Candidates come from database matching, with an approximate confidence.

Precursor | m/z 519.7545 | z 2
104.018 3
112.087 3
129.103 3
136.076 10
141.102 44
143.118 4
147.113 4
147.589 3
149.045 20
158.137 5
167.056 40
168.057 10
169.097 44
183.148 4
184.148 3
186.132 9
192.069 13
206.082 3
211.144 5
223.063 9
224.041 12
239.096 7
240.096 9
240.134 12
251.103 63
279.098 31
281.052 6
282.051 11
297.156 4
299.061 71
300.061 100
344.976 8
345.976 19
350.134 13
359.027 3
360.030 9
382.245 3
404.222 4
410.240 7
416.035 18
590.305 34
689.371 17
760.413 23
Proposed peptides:
1. DYAVWQSR(+14.02)	fairly confident
Modifications: methylation on R8
Calculated mass: 1037.4930 Da
Bond coverage: 4 of 7
Taxon: Bacillus subtilis
Precursor neutral mass: 1037.494 Da
Labelled peaks:
136.076,imm. Y
251.103,a2
279.098,b2
350.134,b3
404.222,y3
590.305,y4
689.371,y5
760.413,y6

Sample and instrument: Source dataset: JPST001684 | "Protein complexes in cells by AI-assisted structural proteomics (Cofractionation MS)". Taxonomy: Bacillus subtilis subsp. subtilis str. 168. The sample: strain: 168. The enzyme used for digestion was trypsin. Spectrometer: Q Exactive.